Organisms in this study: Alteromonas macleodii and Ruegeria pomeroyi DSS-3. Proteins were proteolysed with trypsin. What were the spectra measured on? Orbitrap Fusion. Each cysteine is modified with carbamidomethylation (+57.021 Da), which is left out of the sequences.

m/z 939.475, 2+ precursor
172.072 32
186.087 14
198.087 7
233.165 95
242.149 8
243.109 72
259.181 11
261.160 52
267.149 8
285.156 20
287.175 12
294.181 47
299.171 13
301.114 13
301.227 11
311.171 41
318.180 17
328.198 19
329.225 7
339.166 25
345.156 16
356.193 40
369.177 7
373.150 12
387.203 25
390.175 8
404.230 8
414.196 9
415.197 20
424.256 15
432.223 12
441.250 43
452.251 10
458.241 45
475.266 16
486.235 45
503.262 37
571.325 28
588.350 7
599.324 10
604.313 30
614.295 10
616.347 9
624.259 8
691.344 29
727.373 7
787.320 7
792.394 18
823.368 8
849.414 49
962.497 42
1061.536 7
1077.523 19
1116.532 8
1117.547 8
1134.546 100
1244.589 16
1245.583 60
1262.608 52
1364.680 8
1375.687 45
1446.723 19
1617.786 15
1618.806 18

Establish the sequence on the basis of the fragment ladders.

Precursor at m/z 939.475 and 2+, hence neutral mass 1876.935 Da.

y series, read from the C-terminus, beginning at water plus a proton (19.018):
y2 294.181: +275.163 = a gap that fits F + K (order open)
y3 441.250: +147.069 = F
y4 604.313: +163.063 = Y
y5 691.344: +87.031 = S
y6 792.394: +101.050 = T
y7 849.414: +57.020 = G
y8 962.497: +113.083 = L/I
y9 1077.523: +115.026 = D
y10 1134.546: +57.023 = G
y11 1262.608: +128.062 = Q
y12 1375.687: +113.079 = L/I
y13 1446.723: +71.036 = A
y15 1617.786: +171.063 = a gap that fits G + N (order open)
Between the last y ion and the whole peptide (MH+): 260.16 = a gap that fits F + L/I (order open)

Reading the b ions from the N-terminus, with a proton (1.007) as the start:
b2 261.160: +260.153 = a gap that fits F + L/I (order open)
b3 318.180: +57.020 = G
b4 432.223: +114.043 = N
b5 503.262: +71.039 = A
b6 616.347: +113.085 = L/I

Reading, N- to C-terminus: <gap 260.153>GNALQGDLGTSYF<gap 275.163> (unresolved stretches are given as masses). Mass does not tell L from I, so L stands for either.

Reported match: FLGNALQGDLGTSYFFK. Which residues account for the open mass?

The gap of 260.153 is FL, calculated 260.152.
The gap of 275.163 is FK, calculated 275.163.
Whole peptide: calculated 1876.936 Da, measured 1876.935.

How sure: 99%
Assignments:
294.181 → y2
441.250 → y3
604.313 → y4
691.344 → y5
792.394 → y6
849.414 → y7
962.497 → y8
1077.523 → y9
1134.546 → y10
1262.608 → y11
1375.687 → y12
1446.723 → y13
1617.786 → y15
261.160 → b2
318.180 → b3
432.223 → b4
503.262 → b5
616.347 → b6
1116.532 → y10-18
1244.589 → y11-18
1245.583 → y11-17
415.197 → b4-17
486.235 → b5-17
599.324 → b6-17
727.373 → b7-17
233.165 → a2
404.230 → a4
475.266 → a5
588.350 → a6
172.072 → int GN
186.087 → int NA
242.149 → int LQ
243.109 → int GNA
285.156 → int LGN
299.171 → int NAL
301.114 → int QGD
356.193 → int LGNA
414.196 → int LQGD